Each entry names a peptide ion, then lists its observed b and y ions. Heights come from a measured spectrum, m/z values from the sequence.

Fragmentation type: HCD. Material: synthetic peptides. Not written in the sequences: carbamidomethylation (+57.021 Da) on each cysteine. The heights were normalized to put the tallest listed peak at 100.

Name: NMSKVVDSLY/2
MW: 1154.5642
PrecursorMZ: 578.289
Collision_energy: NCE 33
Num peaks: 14
182.081 100 y1
246.091 18 b2
295.165 11 y2
333.123 6 b3
461.218 4 b4
497.224 6 y4
560.286 15 b5
659.354 13 b6
695.361 2 y6
774.381 10 b7
823.456 3 y7
861.413 25 b8
910.488 14 y8
974.498 7 b9

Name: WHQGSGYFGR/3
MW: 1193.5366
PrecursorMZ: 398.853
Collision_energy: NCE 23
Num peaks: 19
175.119 4 y1
190.108 14 y3(2+)
232.140 29 y2
255.116 1 b4(2+)
271.640 9 y4(2+)
298.632 2 b5(2+)
324.146 7 b2
327.143 1 b6(2+)
379.209 100 y3
408.675 2 b7(2+)
452.204 3 b3
504.736 2 y9(2+)
509.226 3 b4
542.272 13 y4
596.258 3 b5
599.294 19 y5
653.279 22 b6
686.326 2 y6
816.342 9 b7

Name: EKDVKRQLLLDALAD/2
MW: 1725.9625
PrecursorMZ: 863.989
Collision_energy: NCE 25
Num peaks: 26
205.082 4 y2
318.166 2 y3
373.172 3 b3
389.203 3 y4
472.240 1 b4
504.230 2 y5
555.835 2 b9(2+)
600.335 2 b5
612.377 11 b10(2+)
617.314 3 y6
669.891 32 b11(2+)
677.906 3 y12(2+)
705.409 42 b12(2+)
730.398 3 y7
735.420 2 y13(2+)
756.436 1 b6
761.951 100 b13(2+)
797.470 91 b14(2+)
799.467 3 y14(2+)
884.495 1 b7
997.579 4 b8
1110.663 7 b9
1127.642 2 y10
1223.747 7 b10
1338.774 3 b11
1354.805 2 y12

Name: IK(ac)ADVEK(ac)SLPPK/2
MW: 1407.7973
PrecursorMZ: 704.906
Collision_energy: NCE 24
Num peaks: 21
147.113 1 y1
244.166 6 y2
284.197 56 b2
341.218 64 y3
355.234 15 b3
454.302 3 y4
470.261 6 b4
541.334 6 y5
563.311 2 y10(2+)
569.329 4 b5
648.364 29 y11(2+)
698.372 3 b6
711.440 5 y6
840.483 14 y7
868.477 3 b7
939.551 8 y8
955.509 5 b8
1054.578 27 y9
1068.594 11 b9
1125.615 100 y10
1295.721 3 y11

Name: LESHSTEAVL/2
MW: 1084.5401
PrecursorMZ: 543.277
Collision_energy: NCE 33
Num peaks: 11
132.102 38 y1
231.170 12 y2
243.134 3 b2
392.677 5 b7(2+)
428.196 6 b8(2+)
467.225 9 b4
554.257 10 b5
655.305 6 b6
784.347 31 b7
855.384 100 b8
954.453 15 b9

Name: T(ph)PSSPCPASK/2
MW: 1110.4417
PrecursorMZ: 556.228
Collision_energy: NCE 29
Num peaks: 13
147.113 21 y1
234.145 19 y2
279.074 12 b2
305.182 2 y3
330.163 13 y6(2+)
373.679 2 y7(2+)
402.235 31 y4
465.721 22 y9(2+)
562.265 8 y5
659.318 100 y6
746.350 51 y7
833.382 25 y8
930.435 23 y9

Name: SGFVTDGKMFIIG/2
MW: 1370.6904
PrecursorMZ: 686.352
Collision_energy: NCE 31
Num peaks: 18
145.061 3 b2
189.123 68 y2
292.129 100 b3
302.207 4 y3
391.198 17 b4
462.218 2 b9(2+)
492.245 8 b5
535.752 4 b10(2+)
607.272 7 b6
664.294 3 b7
765.433 13 y7
792.389 10 b8
880.460 10 y8
923.429 21 b9
981.507 24 y9
1070.498 50 b10
1080.576 7 y10
1183.582 49 b11

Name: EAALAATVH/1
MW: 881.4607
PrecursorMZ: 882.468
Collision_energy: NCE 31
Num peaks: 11
156.077 100 y1
255.145 39 y2
272.124 35 b3
356.193 35 y3
385.208 24 b4
427.230 30 y4
456.245 34 b5
498.267 23 y5
527.282 22 b6
611.351 13 y6
628.330 15 b7

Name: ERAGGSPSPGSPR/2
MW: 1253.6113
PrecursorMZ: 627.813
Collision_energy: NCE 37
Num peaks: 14
175.119 26 y1
272.172 23 y2
286.151 30 b2
513.278 29 y5
558.263 17 b6
563.292 100 y12(2+)
697.363 59 y7
742.348 45 b8
784.395 13 y8
841.416 13 y9
896.422 10 b10
898.438 37 y10
969.475 68 y11
983.454 33 b11

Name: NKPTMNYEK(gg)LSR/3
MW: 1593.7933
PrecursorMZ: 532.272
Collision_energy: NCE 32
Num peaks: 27
175.119 18 y1
243.145 18 b2
262.151 39 y2
309.190 6 y4(2+)
340.198 2 b3
343.668 5 b6(2+)
373.711 3 y5(2+)
375.235 62 y3
425.200 1 b7(2+)
441.246 11 b4
455.243 12 y6(2+)
512.265 7 y7(2+)
572.286 18 b5
577.785 9 y8(2+)
610.790 4 b9(2+)
617.373 100 y4
628.309 7 y9(2+)
676.835 85 y10(2+)
686.329 31 b6
740.882 10 y11(2+)
746.416 76 y5
849.392 12 b7
909.479 44 y6
978.435 10 b8
1023.522 35 y7
1154.562 31 y8
1255.610 14 y9